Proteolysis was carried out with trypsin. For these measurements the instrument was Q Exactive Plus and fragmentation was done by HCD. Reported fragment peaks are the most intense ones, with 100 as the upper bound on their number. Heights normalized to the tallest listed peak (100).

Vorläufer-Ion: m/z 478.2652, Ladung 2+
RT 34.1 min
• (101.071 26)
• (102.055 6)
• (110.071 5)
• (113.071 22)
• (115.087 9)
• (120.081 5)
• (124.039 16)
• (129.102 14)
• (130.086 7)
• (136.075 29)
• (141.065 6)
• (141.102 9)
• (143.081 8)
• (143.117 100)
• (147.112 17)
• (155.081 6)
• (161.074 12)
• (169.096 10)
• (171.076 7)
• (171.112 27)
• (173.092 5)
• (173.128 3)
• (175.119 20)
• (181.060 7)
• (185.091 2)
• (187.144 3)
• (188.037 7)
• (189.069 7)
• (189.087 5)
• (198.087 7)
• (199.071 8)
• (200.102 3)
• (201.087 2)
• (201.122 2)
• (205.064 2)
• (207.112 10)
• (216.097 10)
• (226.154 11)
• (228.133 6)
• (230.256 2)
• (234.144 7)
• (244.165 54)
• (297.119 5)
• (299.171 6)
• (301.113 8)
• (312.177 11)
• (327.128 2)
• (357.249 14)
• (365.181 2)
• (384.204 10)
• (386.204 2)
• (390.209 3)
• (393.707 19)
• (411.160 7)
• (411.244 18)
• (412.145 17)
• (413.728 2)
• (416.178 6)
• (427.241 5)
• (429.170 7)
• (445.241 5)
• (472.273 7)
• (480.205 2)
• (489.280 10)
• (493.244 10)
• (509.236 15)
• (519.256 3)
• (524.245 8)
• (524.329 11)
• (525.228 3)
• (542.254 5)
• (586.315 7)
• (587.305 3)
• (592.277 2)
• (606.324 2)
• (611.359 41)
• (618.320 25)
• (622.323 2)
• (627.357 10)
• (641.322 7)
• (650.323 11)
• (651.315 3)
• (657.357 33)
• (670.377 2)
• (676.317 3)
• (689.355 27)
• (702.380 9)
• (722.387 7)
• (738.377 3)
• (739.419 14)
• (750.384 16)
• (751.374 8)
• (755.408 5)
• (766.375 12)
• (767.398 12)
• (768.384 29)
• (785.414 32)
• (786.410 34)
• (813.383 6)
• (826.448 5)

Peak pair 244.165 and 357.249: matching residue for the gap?
Subtraction gives 113.084, which matches the residue mass of leucine or isoleucine (L/I) (113.084).

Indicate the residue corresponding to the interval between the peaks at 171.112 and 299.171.
The difference is 128.059, which corresponds to glutamine (Q), residue mass 128.059.

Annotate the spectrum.
a2 (143.12); y2 (244.17); y6 (657.36); y7 (785.41); y7-NH3 (768.38); b2 (171.11); immonium Q (101.07); y1 (147.11); y1-H2O (129.10); y3 (357.25); y7-H2O (767.40); y2-H2O (226.15); y7-H2O²⁺ (384.20); internal AND (301.11); y1-NH3 (130.09); y5 (586.32); internal QAND (429.17); y4 (472.27); b3 (299.17)

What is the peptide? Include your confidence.
AVQANDLPK (confidence 99%)

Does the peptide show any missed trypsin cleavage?
Zero missed sites.

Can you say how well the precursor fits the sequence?
+2.5 ppm, based on a calculated m/z of 478.2640.

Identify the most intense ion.
m/z 143.117: a2, the first 2 residues (AV), charge 1+, minus CO.